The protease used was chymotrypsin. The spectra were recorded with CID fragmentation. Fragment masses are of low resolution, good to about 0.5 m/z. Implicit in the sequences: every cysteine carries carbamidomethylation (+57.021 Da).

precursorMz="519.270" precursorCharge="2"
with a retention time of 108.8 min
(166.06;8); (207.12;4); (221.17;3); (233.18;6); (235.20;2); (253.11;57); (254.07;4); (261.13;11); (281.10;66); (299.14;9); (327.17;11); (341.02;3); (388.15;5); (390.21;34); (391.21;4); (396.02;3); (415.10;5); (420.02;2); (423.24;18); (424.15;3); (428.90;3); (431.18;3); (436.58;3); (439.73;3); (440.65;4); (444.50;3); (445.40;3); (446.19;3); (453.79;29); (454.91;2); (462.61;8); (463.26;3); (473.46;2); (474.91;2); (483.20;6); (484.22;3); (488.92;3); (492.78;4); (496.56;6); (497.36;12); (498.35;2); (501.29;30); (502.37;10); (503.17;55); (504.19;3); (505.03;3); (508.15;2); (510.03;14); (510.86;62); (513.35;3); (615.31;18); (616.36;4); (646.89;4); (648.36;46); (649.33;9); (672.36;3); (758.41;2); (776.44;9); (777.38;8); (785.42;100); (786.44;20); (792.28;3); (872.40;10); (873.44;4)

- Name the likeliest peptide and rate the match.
  1. IFEPQGISF (confidence 0.99)

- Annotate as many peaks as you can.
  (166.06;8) [y1]; (207.12;4) [unassigned]; (221.17;3) [unassigned]; (233.18;6) [a2]; (235.20;2) [y2-H2O]; (253.11;57) [y2]; (254.07;4) [unassigned]; (261.13;11) [b2]; (281.10;66) [unassigned]; (299.14;9) [unassigned]; (327.17;11) [unassigned]; (341.02;3) [unassigned]; (388.15;5) [unassigned]; (390.21;34) [b3]; (391.21;4) [b3 iso1]; (396.02;3) [unassigned]; (415.10;5) [unassigned]; (420.02;2) [unassigned]; (423.24;18) [y4]; (424.15;3) [y4 iso1]; (428.90;3) [unassigned]; (431.18;3) [unassigned]; (436.58;3) [unassigned]; (439.73;3) [unassigned]; (440.65;4) [unassigned]; (444.50;3) [unassigned]; (445.40;3) [unassigned]; (446.19;3) [unassigned]; (453.79;29) [unassigned]; (454.91;2) [unassigned]; (462.61;8) [unassigned]; (463.26;3) [unassigned]; (473.46;2) [unassigned]; (474.91;2) [unassigned]; (483.20;6) [unassigned]; (484.22;3) [unassigned]; (488.92;3) [unassigned]; (492.78;4) [unassigned]; (496.56;6) [unassigned]; (497.36;12) [unassigned]; (498.35;2) [unassigned]; (501.29;30) [unassigned]; (502.37;10) [unassigned]; (503.17;55) [unassigned]; (504.19;3) [unassigned]; (505.03;3) [unassigned]; (508.15;2) [unassigned]; (510.03;14) [precursor-H2O++]; (510.86;62) [unassigned]; (513.35;3) [unassigned]; (615.31;18) [b5]; (616.36;4) [b5 iso1]; (646.89;4) [unassigned]; (648.36;46) [y6]; (649.33;9) [y6 iso1]; (672.36;3) [b6]; (758.41;2) [unassigned]; (776.44;9) [unassigned]; (777.38;8) [y7]; (785.42;100) [b7]; (786.44;20) [b7 iso1]; (792.28;3) [unassigned]; (872.40;10) [b8]; (873.44;4) [b8 iso1]

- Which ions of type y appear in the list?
  y1, y2, y4, y6 and y7.